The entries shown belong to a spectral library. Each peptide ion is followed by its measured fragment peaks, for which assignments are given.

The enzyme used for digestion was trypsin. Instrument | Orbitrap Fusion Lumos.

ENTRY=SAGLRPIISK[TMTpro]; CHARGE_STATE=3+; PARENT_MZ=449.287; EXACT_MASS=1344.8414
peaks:
* 200.14 19
* 216.10 8 <b3>
* 225.04 7
* 226.81 27
* 226.83 41
* 230.17 22
* 305.22 27 <intact tag>
* 321.17 17
* 327.21 16 <int. GLR>
* 334.22 18
* 349.16 41
* 361.03 69
* 363.02 62
* 376.25 32
* 395.17 24
* 431.09 13
* 447.29 9
* 451.32 100 <y1>
* 476.33 7
* 476.99 8
* 485.28 20 <b5>
* 509.35 19
* 522.36 22
* 537.35 9
* 538.35 99 <y2>
* 582.36 32
* 594.39 95 <y8++>
* 629.91 21 <y9++>
* 651.43 16 <y3>
* 667.42 62 <a7>
* 669.43 9
* 670.43 14
* 695.42 50 <b7>
* 729.43 13
* 736.47 43
* 737.47 60
* 740.48 32
* 742.49 45
* 743.48 19
* 745.30 12
* 780.51 12
* 861.58 11 <y5>
* 922.39 7
* 1030.66 23
* 1032.66 45
* 1132.49 8
* 1283.23 7
P(correct): 99%

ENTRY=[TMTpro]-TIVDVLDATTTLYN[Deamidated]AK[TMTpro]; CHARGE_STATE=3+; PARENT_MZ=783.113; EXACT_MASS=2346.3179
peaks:
* 137.63 7
* 185.09 13
* 190.55 7
* 226.82 100
* 268.13 8
* 284.24 7
* 301.93 6
* 328.19 7 <int. IVD>
* 361.86 7
* 367.22 13
* 386.03 7
* 416.76 63
* 443.21 9 <int. DVLD>
* 451.32 44 <y1>
* 473.30 28
* 477.10 9
* 519.35 17 <b2>
* 522.36 42 <y2>
* 530.82 18
* 566.34 16
* 566.83 18
* 616.86 16
* 618.41 33 <b3>
* 637.38 74 <y3>
* 649.86 9
* 699.90 9
* 708.90 9
* 733.44 93 <b4>
* 745.43 13
* 800.45 56 <y4>
* 832.51 75 <b5>
* 913.53 9 <y5>
* 945.60 13 <b6>
* 1014.59 9 <y6>
* 1060.62 23 <b7>
* 1131.67 15 <b8>
* 1147.54 8
* 1155.95 14
* 1996.83 9
* 2340.12 11
P(correct): 99%

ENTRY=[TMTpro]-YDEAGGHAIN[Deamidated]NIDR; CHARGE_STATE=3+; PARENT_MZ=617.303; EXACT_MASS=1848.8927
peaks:
* 226.82 24
* 230.17 19
* 232.18 5
* 233.18 10
* 305.21 13 <intact tag>
* 369.26 5
* 388.29 9
* 392.20 4
* 426.28 7
* 451.32 33
* 468.28 5 <b1>
* 477.24 11 <y8++>
* 477.81 7
* 491.80 13
* 494.74 4
* 503.75 32
* 517.27 44 <y4>
* 517.75 31 <b7++>
* 542.33 7
* 553.26 12 <b8++>
* 566.35 10
* 577.38 7
* 583.30 17 <b2>
* 606.85 11
* 632.30 44 <y5>
* 637.38 18
* 642.37 8
* 699.88 20
* 708.89 5
* 712.35 22 <b3>
* 737.52 4
* 745.38 34 <y6>
* 766.43 6
* 772.93 11
* 783.38 9 <b4>
* 816.42 42 <y7>
* 844.47 50
* 844.97 100
* 846.47 83
* 897.43 57 <b6>
* 953.49 5
* 1010.50 3 <y9>
* 1052.56 4
* 1055.54 7
* 1067.52 9 <y10>
* 1112.56 16
* 1138.56 6 <y11>
* 1212.68 5
* 1237.62 5
* 1238.62 10
* 1241.63 9
* 1243.63 8
* 1382.63 4 <y13>
* 1384.72 4
* 1387.73 3
* 1398.75 5
* 1455.76 4
* 1456.75 7
* 1462.78 6
* 1464.78 4
* 1526.79 20
* 1528.79 38
* 1534.81 45
* 1538.83 27
P(correct): 98%

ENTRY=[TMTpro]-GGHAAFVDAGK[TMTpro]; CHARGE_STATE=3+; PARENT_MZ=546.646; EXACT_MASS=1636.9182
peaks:
* 200.79 3
* 226.82 49
* 230.17 7
* 233.18 3
* 237.22 3
* 238.87 3
* 248.19 3
* 264.66 28
* 278.66 75 <b3++>
* 300.18 5
* 305.21 20 <intact tag>
* 314.18 84 <b4++>
* 349.20 5
* 349.70 100 <b5++>
* 388.29 7
* 389.30 7
* 390.30 14
* 409.24 18
* 417.29 24
* 418.30 60
* 419.26 15 <b2>
* 423.23 12 <b6++>
* 435.33 5
* 451.32 18 <y1>
* 461.30 3
* 477.07 5
* 489.33 7
* 508.34 26 <y2>
* 518.36 16
* 519.34 8
* 523.79 24
* 530.28 8 <b8++>
* 556.31 12 <b3>
* 579.38 20 <y3>
* 602.96 3
* 627.35 4 <b4>
* 694.40 26 <y4>
* 698.39 4 <b5>
* 745.44 4
* 793.47 10 <y5>
* 930.54 4
* 931.54 8
* 934.54 7
* 935.54 6
* 936.55 9
P(correct): 99%

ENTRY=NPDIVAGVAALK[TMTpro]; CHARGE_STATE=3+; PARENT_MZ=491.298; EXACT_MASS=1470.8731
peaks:
* 157.13 6
* 212.10 3 <b2>
* 226.81 47
* 226.83 37
* 230.17 4
* 234.75 3
* 282.71 8 <y2++>
* 298.18 3
* 305.21 6 <intact tag>
* 310.10 4 <b3-NH3>
* 326.17 6 <int. PDI>
* 327.13 9 <b3>
* 347.37 3
* 350.19 4
* 388.29 5
* 402.98 6
* 420.99 14
* 440.21 20 <b4>
* 450.32 4
* 451.32 100 <y1>
* 539.28 8 <b5>
* 564.40 37 <y2>
* 610.32 8 <b6>
* 613.07 4
* 635.44 12 <y3>
* 650.31 11 <b7-NH3>
* 667.34 17 <b7>
* 745.46 4
* 766.41 14 <b8>
* 1051.73 4
P(correct): 99%